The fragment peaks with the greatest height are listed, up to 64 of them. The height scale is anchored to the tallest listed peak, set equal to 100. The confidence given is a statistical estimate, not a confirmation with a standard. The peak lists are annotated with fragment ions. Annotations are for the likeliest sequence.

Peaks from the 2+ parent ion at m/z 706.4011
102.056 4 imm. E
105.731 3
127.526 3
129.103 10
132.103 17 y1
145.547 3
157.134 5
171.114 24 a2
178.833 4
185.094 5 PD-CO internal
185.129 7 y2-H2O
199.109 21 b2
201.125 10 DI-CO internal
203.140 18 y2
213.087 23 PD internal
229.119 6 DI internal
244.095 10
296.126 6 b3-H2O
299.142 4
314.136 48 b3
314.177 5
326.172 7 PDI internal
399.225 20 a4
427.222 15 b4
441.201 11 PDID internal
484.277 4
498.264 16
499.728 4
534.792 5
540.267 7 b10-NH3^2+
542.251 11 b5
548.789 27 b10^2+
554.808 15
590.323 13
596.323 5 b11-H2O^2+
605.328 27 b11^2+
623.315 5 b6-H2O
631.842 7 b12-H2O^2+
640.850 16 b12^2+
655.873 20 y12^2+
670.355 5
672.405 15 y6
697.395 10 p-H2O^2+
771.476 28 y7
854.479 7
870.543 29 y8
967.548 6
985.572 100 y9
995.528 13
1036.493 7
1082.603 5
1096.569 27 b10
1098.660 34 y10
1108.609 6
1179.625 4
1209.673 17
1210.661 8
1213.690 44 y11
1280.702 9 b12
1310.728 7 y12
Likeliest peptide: TPDIDVVRAELAL [99%]
Elemental formula: C62H106N16O21 | Calculated mass: 1410.7718 Da | Error: +11.2 ppm | Matched intensity: 79% | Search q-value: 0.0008 | Protein match: ATP synthase epsilon chain (atpC, A0A1M6HP96) | Protein positions: 110-122 | Cleavage: one end was not made by the enzyme | Order not shown by the fragments: R8-E10

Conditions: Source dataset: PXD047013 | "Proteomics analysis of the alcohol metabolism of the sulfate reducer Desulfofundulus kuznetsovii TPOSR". Sample origin: Desulfofundulus sp. TPOSR. The sample: strain: TPOSR (DSM 110707); genome: GCF_011393055.1; material: cells; treatment: methanol (20 mM) as electron donor; time: mid-exponential phase. Digestion was done with trypsin. The fragmentation method was HCD, and the measurements were made on Orbitrap Exploris 480.